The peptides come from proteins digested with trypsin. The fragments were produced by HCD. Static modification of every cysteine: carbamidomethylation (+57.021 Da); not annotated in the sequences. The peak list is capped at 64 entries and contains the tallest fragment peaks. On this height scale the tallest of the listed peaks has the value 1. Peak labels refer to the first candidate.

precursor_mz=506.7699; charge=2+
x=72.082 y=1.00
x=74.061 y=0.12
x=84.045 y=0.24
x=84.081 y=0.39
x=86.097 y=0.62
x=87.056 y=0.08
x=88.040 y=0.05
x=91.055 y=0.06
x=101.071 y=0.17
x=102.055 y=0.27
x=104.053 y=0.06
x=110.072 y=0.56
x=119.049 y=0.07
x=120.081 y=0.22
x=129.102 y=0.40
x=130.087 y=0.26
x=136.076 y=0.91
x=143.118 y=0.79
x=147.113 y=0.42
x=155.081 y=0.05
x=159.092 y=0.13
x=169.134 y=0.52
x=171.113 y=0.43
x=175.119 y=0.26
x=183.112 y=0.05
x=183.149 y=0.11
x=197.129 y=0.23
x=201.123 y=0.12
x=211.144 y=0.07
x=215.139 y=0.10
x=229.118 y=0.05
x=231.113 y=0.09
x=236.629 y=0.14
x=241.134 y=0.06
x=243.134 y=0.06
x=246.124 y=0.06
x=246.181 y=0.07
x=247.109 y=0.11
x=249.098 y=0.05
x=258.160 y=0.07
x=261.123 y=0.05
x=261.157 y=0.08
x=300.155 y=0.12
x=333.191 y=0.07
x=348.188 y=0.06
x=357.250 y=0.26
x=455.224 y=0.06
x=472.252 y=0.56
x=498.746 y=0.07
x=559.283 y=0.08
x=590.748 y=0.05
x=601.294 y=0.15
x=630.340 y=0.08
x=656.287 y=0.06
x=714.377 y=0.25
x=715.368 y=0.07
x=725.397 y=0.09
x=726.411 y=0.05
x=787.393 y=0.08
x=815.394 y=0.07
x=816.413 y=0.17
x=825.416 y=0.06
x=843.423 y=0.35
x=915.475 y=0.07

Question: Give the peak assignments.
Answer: immonium V at 72.082 | immonium T at 74.061 | immonium K-NH3 at 84.081 | immonium L/I at 86.097 | immonium D at 88.040 | y1-H2O at 129.102 | y1-NH3 at 130.087 | y1 at 147.113 | a2 at 169.134 | b2 at 197.129 | y3 at 357.250 | y6 at 630.340 | b7 at 656.287 | y8 at 816.413 | y9 at 915.475

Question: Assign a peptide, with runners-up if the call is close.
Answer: PVADTGDPIK
Est. probability: 99%

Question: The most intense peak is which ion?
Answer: m/z 72.082 is labelled immonium V, which refers to the immonium ion of valine.

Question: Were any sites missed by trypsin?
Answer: No missed cleavages.

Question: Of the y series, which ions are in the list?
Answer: y1, y3, y6, y8 and y9.